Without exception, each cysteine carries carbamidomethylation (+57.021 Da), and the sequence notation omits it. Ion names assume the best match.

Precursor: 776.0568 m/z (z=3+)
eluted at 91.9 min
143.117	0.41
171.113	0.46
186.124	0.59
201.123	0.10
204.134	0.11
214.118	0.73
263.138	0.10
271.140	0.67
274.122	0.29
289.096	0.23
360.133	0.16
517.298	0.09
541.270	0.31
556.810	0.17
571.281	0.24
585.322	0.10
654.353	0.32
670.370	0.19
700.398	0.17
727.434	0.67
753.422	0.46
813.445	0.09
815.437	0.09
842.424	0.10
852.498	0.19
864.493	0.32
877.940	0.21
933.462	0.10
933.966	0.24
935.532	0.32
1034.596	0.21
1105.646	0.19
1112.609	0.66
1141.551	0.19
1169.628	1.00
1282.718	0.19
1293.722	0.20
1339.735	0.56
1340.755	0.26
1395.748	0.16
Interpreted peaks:
* 204.134 = y2 +GK
* 517.298 = y5 +EAL
* 727.434 = y7 +PI
* 864.493 = y8 +H
* 935.532 = y9 +A
* 1034.596 = y10 +V
* 1105.646 = y11 +A
* 1293.722 = y13 +ST
* 842.424 = y16++ +CET
* 877.940 = y17++ +A
* 171.113 = b2 +AV
* 186.124 = y2-H2O
* 933.462 = y18-NH3++
* 143.117 = a2
* 360.133 = CQA internal
Rank 1: AVLCQACETSTAVAHPIEALGK
Est. probability: 99%
Other possibilities: n/a
Mods: only the fixed ones
Precursor error: +1.2 ppm
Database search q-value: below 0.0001
Source protein: Aspartate aminotransferase (B9G79_11495, A0A1Z3N9M2)
Position in protein: 133-154
Protein's organism: Bdellovibrio bacteriovorus
Observed mass: 2325.149 Da
Order not shown by the fragments: A1-V2, L3-Q5, C7-T9, S10-T11, P16-I17, E18-L20, G21-K22
Probable co-eluting peptide: NVGLGPYVVIGEHAK, 2+, precursor 776.93. Ions: b2 214.118, b3 271.140, y5 541.270, y6 654.353, y7 753.422, y8 852.498, y10 1112.609, y11 1169.628, y12 1282.718, y13 1339.735

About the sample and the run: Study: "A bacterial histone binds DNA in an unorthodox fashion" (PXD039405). Sample conditions: organism: Bdellovibrio bacteriovorus; material: cells; extract: whole cell extract; method: Q Exactive, HCD, 120 min gradient. Digestion of the proteins employed trypsin. Fragmentation used: HCD.